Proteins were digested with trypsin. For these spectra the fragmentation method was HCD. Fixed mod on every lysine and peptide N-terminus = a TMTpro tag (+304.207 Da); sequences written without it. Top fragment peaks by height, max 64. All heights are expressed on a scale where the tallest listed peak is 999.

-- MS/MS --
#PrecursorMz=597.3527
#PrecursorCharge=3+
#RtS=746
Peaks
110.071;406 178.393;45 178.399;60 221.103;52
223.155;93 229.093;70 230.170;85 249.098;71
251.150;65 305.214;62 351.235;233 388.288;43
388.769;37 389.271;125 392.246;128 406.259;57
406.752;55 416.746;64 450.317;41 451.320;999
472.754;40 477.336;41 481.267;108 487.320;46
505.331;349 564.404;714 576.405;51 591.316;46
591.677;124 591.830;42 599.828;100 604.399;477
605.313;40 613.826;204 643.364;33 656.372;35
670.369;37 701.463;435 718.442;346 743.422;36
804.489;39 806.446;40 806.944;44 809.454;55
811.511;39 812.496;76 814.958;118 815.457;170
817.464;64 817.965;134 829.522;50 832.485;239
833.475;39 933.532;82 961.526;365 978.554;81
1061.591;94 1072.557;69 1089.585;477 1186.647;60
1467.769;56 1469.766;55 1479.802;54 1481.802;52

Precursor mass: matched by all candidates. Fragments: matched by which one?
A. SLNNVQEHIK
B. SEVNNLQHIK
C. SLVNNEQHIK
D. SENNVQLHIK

Choice C (SLVNNEQHIK).

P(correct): 99%
Peak labels: 451.320 y1, 564.404 y2, 701.463 y3, 351.235 y3²⁺, 829.522 y4, 1186.647 y7, 643.364 y8²⁺, 392.246 b1, 505.331 b2, 604.399 b3, 718.442 b4, 832.485 b5, 961.526 b6, 1089.585 b7, 613.826 b8²⁺, 670.369 b9²⁺, 811.511 y4-H2O, 812.496 y4-NH3, 406.752 y4-NH3²⁺, 487.320 b2-H2O, 815.457 b5-NH3, 1072.557 b7-NH3, 605.313 b8-NH3²⁺, 477.336 a2, 576.405 a3, 804.489 a5, 933.532 a6, 1061.591 a7, 591.677 p-NH3³⁺, 223.155 internal HI-CO, 229.093 internal NN, 251.150 internal HI, 110.071 imm(H), 305.214 tag ion